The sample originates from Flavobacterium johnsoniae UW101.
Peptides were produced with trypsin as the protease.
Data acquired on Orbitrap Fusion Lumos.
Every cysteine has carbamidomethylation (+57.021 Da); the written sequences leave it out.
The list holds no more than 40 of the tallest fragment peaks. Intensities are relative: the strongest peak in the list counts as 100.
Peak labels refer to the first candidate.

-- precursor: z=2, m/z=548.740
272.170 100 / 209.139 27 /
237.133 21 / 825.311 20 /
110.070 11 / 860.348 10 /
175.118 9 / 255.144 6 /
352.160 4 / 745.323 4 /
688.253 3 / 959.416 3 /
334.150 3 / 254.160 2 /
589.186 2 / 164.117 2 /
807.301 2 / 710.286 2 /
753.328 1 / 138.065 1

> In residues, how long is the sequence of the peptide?
Peptide length = 9 residues.

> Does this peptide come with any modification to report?
Yes, it has deamidation on N3.

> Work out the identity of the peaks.
m/z 110.070: imm H
m/z 175.118: y(1)
m/z 209.139: a(2)
m/z 237.133: b(2)
m/z 254.160: y(2)-H2O
m/z 255.144: y(2)-NH3
m/z 272.170: y(2)
m/z 334.150: b(3)-H2O
m/z 352.160: b(3)
m/z 710.286: b(6)
m/z 745.323: y(6)
m/z 807.301: b(7)-H2O
m/z 825.311: b(7)
m/z 860.348: y(7)
m/z 959.416: y(8)

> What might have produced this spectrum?
HVN[+0.9840]GWDDPR
Confidence: almost certain, 99%